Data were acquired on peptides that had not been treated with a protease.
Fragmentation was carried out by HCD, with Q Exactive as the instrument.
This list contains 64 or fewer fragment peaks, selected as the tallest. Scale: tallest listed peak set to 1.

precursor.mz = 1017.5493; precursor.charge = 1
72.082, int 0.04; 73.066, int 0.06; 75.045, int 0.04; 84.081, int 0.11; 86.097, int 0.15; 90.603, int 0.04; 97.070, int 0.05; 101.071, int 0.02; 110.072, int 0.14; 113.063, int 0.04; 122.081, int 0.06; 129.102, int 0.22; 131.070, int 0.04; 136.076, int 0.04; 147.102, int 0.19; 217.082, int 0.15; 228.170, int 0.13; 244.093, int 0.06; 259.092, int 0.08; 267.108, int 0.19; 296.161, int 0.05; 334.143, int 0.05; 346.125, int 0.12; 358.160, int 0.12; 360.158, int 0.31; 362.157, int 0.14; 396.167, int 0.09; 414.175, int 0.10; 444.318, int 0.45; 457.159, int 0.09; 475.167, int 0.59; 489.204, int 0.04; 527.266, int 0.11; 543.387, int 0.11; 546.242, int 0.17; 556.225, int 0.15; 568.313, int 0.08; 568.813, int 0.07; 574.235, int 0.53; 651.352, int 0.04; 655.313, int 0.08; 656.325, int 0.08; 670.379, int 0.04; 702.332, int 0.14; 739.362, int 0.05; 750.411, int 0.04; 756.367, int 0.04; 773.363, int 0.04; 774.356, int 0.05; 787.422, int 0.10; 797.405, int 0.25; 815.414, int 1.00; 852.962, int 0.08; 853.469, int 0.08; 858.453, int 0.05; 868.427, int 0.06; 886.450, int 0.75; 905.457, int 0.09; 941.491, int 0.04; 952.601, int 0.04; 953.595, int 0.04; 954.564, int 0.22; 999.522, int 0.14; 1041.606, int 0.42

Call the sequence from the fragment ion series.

The 1+ precursor at m/z 1017.5493 corresponds to a neutral mass of 1016.542 Da.

The b series goes from the N-terminus, and its starting value is a proton (1.007):
b2 217.082: +216.075 = a gap that may be C + L/I, or D + T, or E + S (this step gives no order)
b3 346.125: +129.043 = E
b4 475.167: +129.042 = E
b5 574.235: +99.068 = V
b6 702.332: +128.097 = K
b7 815.414: +113.082 = L/I
b8 886.450: +71.036 = A
The last b ion falls 113.09 short of MH+ minus water, which corresponds to L/I

Putting the steps together: [gap 216.075]EEVKLAL. This is not a full sequence. Each L may be isoleucine.

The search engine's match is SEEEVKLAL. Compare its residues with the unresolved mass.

Gap 216.075 -> SE (216.075)
Its calculated mass is 1016.539 Da, and the precursor gives 1016.542.

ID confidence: 99%
Identified fragments: imm. V = 72.082, imm. K-NH3 = 84.081, imm. L/I = 86.097, b2+ = 217.082, internal VK = 228.170, internal EE = 259.092, b3+ = 346.125, internal EEV = 358.160, y4+ = 444.318, b4-H2O+ = 457.159, b4+ = 475.167, y5+ = 543.387, a5+ = 546.242, b5-H2O+ = 556.225, b5+ = 574.235, b6+ = 702.332, a7+ = 787.422, b7-H2O+ = 797.405, b7+ = 815.414, a8+ = 858.453, b8+ = 886.450